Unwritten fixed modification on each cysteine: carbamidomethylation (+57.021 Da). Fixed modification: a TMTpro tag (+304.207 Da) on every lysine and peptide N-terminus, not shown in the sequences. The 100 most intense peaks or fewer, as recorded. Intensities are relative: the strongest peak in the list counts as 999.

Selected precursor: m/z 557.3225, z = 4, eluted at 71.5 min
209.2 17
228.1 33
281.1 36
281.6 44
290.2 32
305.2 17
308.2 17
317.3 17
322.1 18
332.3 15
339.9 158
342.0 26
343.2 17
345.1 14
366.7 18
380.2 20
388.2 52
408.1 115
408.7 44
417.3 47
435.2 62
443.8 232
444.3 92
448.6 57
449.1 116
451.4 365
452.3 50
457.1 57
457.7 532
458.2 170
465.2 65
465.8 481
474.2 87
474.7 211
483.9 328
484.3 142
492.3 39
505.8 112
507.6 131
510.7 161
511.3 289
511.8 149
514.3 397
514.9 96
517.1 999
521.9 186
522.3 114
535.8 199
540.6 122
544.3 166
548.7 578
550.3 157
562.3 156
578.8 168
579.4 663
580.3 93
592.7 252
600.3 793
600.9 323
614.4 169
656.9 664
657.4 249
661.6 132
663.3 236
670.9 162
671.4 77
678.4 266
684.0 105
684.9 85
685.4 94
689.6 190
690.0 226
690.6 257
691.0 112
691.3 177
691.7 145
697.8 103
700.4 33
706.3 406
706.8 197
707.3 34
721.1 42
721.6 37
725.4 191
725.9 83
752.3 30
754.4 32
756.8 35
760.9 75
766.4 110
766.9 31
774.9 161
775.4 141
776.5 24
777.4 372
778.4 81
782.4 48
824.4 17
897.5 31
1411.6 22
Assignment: MNLNHLEAIAHVQK (very strong, 99%)
Molecular formula: C86[13C]14H166N24[15N]4O26S; Matched intensity: 52%; Backbone bonds with an ion: 12 of 13; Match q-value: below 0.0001; Source protein: Triosephosphate isomerase (tpiA, A0A291Q5X7); Species: Streptomyces formicae; Observed mass: 2225.261 Da; Stretches of unproven order: M1-N2
Peak labels: 290.2 y2++ | 339.9 y3++ | 443.8 y5++ | 451.4 y1 | 452.3 y1 M+1 | 457.7 b5++ | 483.9 y10+++ | 514.3 b6++ | 517.1 b11+++ | 522.3 a2 or y11+++ | 535.8 y7++ | 550.3 b2 | 562.3 y2-NH3 | 578.8 b7++ | 579.4 y2 | 580.3 y2 M+1 | 600.3 y8++ | 614.4 b8++ | 656.9 y9++ | 663.3 b3 | 670.9 b9++ | 678.4 y3 | 706.3 b10++ | 725.4 y10++ | 774.9 b11++ | 777.4 b4 | 778.4 b4 M+1 | 782.4 y11++ | 897.5 b5-NH3 | 1411.6 b10

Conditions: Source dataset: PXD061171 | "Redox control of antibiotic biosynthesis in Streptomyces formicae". Sampled organism(s): Streptomyces formicae. Conditions of this sample: material: whole-cell biomass; medium: SFM agar; time: 5 days growth. Proteins were subjected to digestion with trypsin. Mass spectrometer Orbitrap Eclipse, fragmentation CID. Expect fragment mass errors of up to 0.5 m/z.